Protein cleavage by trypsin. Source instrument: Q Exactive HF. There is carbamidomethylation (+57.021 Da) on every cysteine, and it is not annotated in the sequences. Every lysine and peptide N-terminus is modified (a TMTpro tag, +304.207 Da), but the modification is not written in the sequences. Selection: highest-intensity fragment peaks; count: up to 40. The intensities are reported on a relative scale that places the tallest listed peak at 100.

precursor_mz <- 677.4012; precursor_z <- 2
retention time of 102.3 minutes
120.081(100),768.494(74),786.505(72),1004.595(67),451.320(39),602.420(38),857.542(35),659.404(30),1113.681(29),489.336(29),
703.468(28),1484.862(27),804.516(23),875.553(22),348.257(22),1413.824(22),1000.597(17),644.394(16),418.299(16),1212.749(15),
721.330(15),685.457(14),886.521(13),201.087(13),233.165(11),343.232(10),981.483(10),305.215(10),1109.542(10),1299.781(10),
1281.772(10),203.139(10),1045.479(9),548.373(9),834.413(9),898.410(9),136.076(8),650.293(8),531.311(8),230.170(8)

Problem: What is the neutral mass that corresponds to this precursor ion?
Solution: 1352.788 Da, found by subtracting 1.00728 from the m/z and multiplying the difference by 2.

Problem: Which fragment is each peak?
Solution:
203.14  y2 +LA
418.30  b1 +L
489.34  b2 +A
602.42  b3 +L
703.47  b4 +T
804.52  b5 +T
875.55  b6 +A
1004.60  b7 +E
685.46  b4-H2O
786.51  b5-H2O
857.54  b6-H2O
201.09  internal AE
120.08  F immonium
305.22  tag ion

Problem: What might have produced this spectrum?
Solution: LALTTAEFLA
Reliability: 0.99